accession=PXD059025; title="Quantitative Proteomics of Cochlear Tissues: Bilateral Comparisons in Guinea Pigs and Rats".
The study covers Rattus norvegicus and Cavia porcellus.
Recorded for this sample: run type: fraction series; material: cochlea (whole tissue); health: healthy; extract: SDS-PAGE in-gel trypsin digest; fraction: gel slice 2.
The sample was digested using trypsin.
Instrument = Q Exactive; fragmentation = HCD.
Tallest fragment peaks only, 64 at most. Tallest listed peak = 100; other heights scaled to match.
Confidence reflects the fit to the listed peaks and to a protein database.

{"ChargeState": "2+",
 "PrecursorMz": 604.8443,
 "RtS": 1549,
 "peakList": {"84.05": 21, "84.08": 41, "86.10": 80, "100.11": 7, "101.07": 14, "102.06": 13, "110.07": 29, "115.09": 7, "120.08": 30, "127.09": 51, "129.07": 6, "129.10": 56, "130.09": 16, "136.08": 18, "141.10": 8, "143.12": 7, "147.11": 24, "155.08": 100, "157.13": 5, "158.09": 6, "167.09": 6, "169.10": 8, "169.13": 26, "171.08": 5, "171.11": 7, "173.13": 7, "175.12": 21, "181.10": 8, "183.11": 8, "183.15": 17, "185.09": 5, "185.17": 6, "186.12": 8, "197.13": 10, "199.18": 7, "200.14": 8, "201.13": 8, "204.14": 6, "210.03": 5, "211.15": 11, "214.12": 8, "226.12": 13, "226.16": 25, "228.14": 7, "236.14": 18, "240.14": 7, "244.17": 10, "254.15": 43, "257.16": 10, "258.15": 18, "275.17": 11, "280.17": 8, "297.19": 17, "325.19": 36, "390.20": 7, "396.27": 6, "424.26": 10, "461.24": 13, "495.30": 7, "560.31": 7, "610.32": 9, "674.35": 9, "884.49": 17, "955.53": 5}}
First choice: GPVAPLNVADQK [0.99]
Modifications: none
Formula: C53H89N15O17
Calculated monoisotopic mass: 1207.6561 Da
Precursor mass error: +14.8 ppm
Backbone bonds with an ion: 9 of 11
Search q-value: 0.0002
Stretches of unproven order: G1-P2, P5-L6
Ions assigned: 147.11 (y(1)), 275.17 (y(2)), 390.20 (y(3)), 461.24 (y(4)), 560.31 (y(5)), 674.35 (y(6)), 884.49 (y(8)), 955.53 (y(9)), 155.08 (b(2)), 254.15 (b(3)), 325.19 (b(4)), 129.10 (y(1)-18), 130.09 (y(1)-17), 257.16 (y(2)-18), 258.15 (y(2)-17), 236.14 (b(3)-18), 127.09 (a(2)), 226.16 (a(3)), 297.19 (a(4)), 141.10 (internal-AP-28), 143.12 (internal-VA-28), 169.10 (internal-AP), 169.13 (internal-PV-28), 171.11 (internal-VA), 183.15 (internal-PL-28), 186.12 (internal-NV-28), 197.13 (internal-PV), 200.14 (internal-LN-28), 211.15 (internal-PL), 214.12 (internal-NV), 228.14 (internal-LN), 424.26 (internal-PLNV), 495.30 (internal-PLNVA), 610.32 (internal-PLNVAD), 84.05 (Imm-Q-17), 84.08 (Imm-K-17), 86.10 (Imm-L/I), 101.07 (Imm-Q)